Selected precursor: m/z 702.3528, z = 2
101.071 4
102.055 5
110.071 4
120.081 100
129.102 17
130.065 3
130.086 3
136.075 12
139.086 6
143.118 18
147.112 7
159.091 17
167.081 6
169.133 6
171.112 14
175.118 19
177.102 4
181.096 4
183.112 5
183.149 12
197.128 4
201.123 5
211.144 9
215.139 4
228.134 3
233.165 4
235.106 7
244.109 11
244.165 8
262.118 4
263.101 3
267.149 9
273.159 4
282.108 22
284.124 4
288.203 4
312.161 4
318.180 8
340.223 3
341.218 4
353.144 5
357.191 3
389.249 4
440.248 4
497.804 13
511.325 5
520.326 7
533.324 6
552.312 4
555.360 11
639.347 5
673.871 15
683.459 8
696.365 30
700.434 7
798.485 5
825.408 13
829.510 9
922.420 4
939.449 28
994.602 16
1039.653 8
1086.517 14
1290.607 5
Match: LGFFNEGSYTLR (0.99)
Mods: none
Calculated mass: 1402.6881 Da
Error: +2.1 ppm
Cleavages seen: 11 of 11
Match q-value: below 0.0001
From protein: glutamine--tRNA ligase (PTTT1_LOCUS11366, A0A8J9X1D8)
Observed mass: 1402.691 Da
Order not fixed by the main ion series: none
Peak annotations:
175.118,y1
288.203,y2
389.249,y3
552.312,y4
639.347,y5
696.365,y6
825.408,y7
939.449,y8
1086.517,y9
1290.607,y11
171.112,b2
318.180,b3
922.420,y8-NH3
143.118,a2
197.128,internal TL-H2O
215.139,internal TL
262.118,internal FN
102.055,immonium E
120.081,immonium F
136.075,immonium Y

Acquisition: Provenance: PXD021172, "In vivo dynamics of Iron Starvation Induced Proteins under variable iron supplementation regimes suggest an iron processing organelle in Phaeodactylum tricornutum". The sample under study is from Phaeodactylum tricornutum. Protein cleavage by trypsin. The peptides were measured on Q Exactive Plus.